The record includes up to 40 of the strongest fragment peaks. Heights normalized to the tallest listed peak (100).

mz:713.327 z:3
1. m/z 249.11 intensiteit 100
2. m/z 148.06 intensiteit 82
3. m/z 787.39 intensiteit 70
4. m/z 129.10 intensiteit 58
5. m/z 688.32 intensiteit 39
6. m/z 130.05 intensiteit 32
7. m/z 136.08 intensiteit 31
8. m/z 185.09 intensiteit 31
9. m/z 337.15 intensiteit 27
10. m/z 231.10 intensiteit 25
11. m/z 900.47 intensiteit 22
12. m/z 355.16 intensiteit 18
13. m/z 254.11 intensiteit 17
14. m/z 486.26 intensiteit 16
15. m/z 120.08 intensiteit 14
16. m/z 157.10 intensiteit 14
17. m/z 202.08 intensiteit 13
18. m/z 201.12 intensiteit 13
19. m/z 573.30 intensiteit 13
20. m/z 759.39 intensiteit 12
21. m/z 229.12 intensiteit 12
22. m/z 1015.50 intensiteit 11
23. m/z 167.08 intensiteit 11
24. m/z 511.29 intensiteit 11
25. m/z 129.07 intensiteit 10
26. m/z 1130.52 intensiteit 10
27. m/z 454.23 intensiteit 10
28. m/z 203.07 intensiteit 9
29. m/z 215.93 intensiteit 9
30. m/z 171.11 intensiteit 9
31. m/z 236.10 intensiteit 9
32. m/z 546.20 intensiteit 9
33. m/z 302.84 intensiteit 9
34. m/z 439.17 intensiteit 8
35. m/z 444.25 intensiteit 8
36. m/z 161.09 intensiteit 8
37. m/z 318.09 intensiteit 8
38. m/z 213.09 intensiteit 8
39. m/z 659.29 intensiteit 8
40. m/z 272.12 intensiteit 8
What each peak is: {"148.06": "y1 +E", "249.11": "y2 +T", "486.26": "b4", "688.32": "b6 +SD", "787.39": "b7 +V", "900.47": "b8 +I", "1015.50": "b9 +D", "1130.52": "b10 +D", "130.05": "y1-H2O", "231.10": "y2-H2O", "759.39": "a7", "157.10": "SP-CO internal", "167.08": "SP-H2O internal", "185.09": "SP internal", "201.12": "TV internal", "202.08": "SN internal", "203.07": "DS internal", "229.12": "ID internal", "254.11": "SPS-H2O internal", "272.12": "SPS internal", "318.09": "DSD internal"}
Candidate peptides:
  KLEDSDVIDDSNSPSSTVTE (confidence 90%)
Elemental formula: C86H140N22O41
Calculated mass: 2136.9546 Da
Share of listed intensity explained: 67%
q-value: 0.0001
Observed mass: 2136.959 Da
Cleavage: one end was not made by the enzyme

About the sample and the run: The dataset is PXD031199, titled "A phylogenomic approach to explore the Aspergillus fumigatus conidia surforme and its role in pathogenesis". Sample conditions: material: conidial surface peptides (trypsin shaving); medium: potato dextrose agar. The digesting enzyme was trypsin. Measurements were performed with Q Exactive HF as the instrument.